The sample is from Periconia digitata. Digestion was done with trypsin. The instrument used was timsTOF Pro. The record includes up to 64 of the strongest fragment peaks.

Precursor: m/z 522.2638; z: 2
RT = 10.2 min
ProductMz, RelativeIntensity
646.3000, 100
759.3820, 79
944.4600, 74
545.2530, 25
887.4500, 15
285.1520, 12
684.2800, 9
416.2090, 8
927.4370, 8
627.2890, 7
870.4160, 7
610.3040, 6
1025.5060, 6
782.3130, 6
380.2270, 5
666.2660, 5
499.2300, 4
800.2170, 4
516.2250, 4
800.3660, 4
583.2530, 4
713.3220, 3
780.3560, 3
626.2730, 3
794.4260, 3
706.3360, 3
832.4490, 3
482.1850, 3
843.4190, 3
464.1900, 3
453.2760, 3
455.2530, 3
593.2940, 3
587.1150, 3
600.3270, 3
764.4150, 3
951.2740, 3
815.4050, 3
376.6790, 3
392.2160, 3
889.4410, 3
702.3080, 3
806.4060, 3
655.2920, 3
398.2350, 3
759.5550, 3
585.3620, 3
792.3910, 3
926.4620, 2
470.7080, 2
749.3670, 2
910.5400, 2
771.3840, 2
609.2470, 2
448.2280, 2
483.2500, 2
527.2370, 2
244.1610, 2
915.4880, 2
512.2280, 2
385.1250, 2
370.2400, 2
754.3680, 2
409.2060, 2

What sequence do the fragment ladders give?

Precursor: m/z 522.2638; charge: 2+; neutral mass: 1042.513 Da.

Stepping through the y ions from the C-terminus, beginning from water plus a proton (19.018):
y2 244.1610: +225.1432 = tentatively K + P, order unknown
y4 416.2090: +172.0480 = tentatively D + G, order unknown
y5 545.2530: +129.0440 = E
y6 646.3000: +101.0470 = T
y7 759.3820: +113.0820 = L/I
y8 887.4500: +128.0680 = Q
y9 944.4600: +57.0100 = G
Difference between MH+ and the last y ion: 99.06 = V

b ladder, starting at 1.007 for a proton, read from the N-terminus:
b(n) 285.1520: +284.1447 = tentatively F + H, or Q + R, order unknown
b(n) 398.2350: +113.0830 = L/I
b(n) 800.3660: +402.1310 = an open gap
What remains between the final b ion and the whole peptide (MH+, less water)? 225.14 = tentatively K + P, order unknown

Partial sequence: VGQLTE[172.0480][225.1432]. L = Leu or Ile.

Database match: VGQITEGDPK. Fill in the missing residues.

172.0480: GD, 172.048 by calculation
225.1432: PK, 225.148 by calculation
Calculated mass 1042.529 Da; observed 1042.513 Da.

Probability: 0.99
Matched peaks:
y2	244.1610
b3	285.1520
a4	370.2400
b4-18	380.2270
b4	398.2350
y4	416.2090
y5-18	527.2370
y5	545.2530
b6-18	610.3040
y6	646.3000
y7	759.3820
b8	800.3660
y8-17	870.4160
y8	887.4500
y9-18	926.4620
y9-17	927.4370
y9	944.4600